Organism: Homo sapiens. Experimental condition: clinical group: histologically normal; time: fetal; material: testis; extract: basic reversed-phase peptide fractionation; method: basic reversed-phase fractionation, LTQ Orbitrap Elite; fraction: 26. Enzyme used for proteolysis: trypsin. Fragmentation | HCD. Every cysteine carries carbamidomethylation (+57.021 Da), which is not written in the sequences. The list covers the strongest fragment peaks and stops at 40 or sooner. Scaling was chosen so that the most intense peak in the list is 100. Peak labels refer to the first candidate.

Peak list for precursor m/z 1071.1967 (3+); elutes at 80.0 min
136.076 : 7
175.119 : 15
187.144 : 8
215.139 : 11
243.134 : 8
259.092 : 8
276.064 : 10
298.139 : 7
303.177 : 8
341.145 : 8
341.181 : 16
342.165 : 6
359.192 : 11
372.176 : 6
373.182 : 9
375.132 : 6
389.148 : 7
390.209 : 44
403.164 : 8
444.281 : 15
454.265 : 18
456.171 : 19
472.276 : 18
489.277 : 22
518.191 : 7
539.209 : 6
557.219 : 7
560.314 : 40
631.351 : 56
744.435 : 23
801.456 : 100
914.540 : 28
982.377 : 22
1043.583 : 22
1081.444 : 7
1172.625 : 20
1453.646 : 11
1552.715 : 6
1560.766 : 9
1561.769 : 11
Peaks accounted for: 175.119 (y1+ +R), 303.177 (y2+ +Q), 390.209 (y3+ +S), 489.277 (y4+ +V), 560.314 (y5+ +A), 631.351 (y6+ +A), 744.435 (y7+ +I), 801.456 (y8+ +G), 914.540 (y9+ +L), 1043.583 (y10+ +E), 1172.625 (y11+ +E), 1560.766 (y14+ +DCL), 215.139 (b2+ +TL), 359.192 (b4+ +SG), 472.276 (b5+ +L), 1453.646 (b13+), 1552.715 (b14+ +V), 373.182 (y3-NH3+), 341.181 (b4-H2O+), 454.265 (b5-H2O+), 187.144 (a2+), 444.281 (a5+), 243.134 (int. LE), 259.092 (int. EE), 276.064 (int. DC), 341.145 (int. PDQ), 372.176 (int. LEE), 375.132 (int. VDC), 389.148 (int. DCL), 403.164 (int. CLE), 456.171 (int. PDQD), 518.191 (int. DCLE), 557.219 (int. PDQDT), 136.076 (imm. Y), 1561.769 (y14+ 13C)
Peptide call: TLSGLPDQDTFYDVVDCLEELGIAAVSQR (confidence 0.99)
Monoisotopic mass: 3210.5391 Da
Error: +9.1 ppm
Species: Homo sapiens
Neutral mass: 3210.568 Da